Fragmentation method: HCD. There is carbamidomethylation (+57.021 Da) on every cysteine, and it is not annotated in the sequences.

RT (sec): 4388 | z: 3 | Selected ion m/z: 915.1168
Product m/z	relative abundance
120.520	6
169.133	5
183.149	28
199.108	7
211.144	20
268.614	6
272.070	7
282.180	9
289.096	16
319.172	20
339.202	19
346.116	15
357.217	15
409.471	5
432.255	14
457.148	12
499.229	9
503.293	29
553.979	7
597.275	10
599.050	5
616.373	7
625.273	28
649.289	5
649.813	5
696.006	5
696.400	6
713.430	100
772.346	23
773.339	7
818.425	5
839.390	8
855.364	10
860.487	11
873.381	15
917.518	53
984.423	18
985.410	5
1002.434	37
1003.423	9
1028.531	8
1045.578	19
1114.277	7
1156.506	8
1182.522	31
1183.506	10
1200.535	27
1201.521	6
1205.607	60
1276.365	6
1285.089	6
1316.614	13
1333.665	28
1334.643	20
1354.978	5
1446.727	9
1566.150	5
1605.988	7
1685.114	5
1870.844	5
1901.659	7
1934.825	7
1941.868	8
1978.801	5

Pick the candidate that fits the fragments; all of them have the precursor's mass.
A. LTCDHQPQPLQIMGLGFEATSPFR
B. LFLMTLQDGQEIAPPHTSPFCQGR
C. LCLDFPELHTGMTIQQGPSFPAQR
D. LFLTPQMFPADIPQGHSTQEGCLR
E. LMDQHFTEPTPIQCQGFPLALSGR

E.

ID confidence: high, 99%
Annotation: 713.430 is y7; 1205.607 is y11; 917.518 is y9; 1002.434 is b8; 1182.522 is b10-H2O; 503.293 is y5; 625.273 is b5; 1333.665 is y12; 183.149 is internal PI-CO; 1200.535 is b10; 772.346 is b6; 319.172 is y3; 211.144 is internal PI; 1045.578 is y10; 339.202 is internal PIQ; 984.423 is b8-H2O; 289.096 is internal QC; 346.116 is internal CQG; 357.217 is y7(2+); 873.381 is b7; 432.255 is y4; 860.487 is y8; 1183.506 is b10-NH3; 597.275 is a5; 282.180 is internal PLA; 499.229 is internal PIQC; 616.373 is y6; 199.108 is internal PT; 696.400 is y7-NH3; 649.289 is b11(2+); 985.410 is b8-NH3